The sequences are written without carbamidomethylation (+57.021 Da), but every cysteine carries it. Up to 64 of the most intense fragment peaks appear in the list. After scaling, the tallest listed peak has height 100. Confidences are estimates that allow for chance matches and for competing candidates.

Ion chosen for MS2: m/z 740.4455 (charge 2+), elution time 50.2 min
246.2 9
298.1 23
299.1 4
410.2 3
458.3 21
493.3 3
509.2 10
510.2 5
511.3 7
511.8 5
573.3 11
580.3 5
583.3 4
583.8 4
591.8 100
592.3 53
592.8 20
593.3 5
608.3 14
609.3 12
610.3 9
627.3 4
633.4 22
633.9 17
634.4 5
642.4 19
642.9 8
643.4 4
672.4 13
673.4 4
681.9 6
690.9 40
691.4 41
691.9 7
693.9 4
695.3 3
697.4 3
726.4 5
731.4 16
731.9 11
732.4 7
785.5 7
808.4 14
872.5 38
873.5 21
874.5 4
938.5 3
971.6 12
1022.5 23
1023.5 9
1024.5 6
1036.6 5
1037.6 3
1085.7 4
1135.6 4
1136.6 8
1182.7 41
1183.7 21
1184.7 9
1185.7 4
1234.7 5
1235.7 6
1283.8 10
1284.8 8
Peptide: VPTPNVSIVDLVVK
Match confidence: confident
Mods: none | Formula: C68H118N16O20 | Mass error: +3.8 ppm | Matched intensity: 63% | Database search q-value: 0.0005 | Precursor neutral mass: 1478.876 Da
Peak assignments: 591.8 = y11 2+ | 1182.7 = y11 | 691.4 = y13 2+ | 872.5 = y8 | 1022.5 = b10 | 298.1 = b3 | 633.4 = y12-H2O 2+ | 458.3 = y4 | 873.5 = y8 13C | 1183.7 = y11 13C | 642.4 = y12 2+ | 731.4 = precursor-H2O 2+ | 608.3 = b6 | 808.4 = b8 | 672.4 = y6 | 971.6 = y9 | 573.3 = y5 | 509.2 = b5 | 1283.8 = y12 | 1023.5 = b10 13C | 246.2 = y2 | 1284.8 = y12 13C | 785.5 = y7 | 1234.7 = b12 | 580.3 = a6 | 1085.7 = y10 | 673.4 = y6 13C | 1135.6 = b11 | 695.3 = b7

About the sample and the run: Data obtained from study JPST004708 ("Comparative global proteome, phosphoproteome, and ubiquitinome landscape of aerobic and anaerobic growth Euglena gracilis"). Sample origin: Euglena gracilis. Experimental condition: strain: NIES-48; material: cells; treatment: anaerobic (sealed, dark, no shaking, 2 days); medium: nitrogen-free modified Cramer-Myers medium pH 3.5; extract: K-epsilon-GG ubiquitin remnant peptide enrichment; method: timsTOF HT, 60 min gradient, DDA. The digestion used trypsin. Fragments were measured at unit resolution, so match them within 0.5 m/z.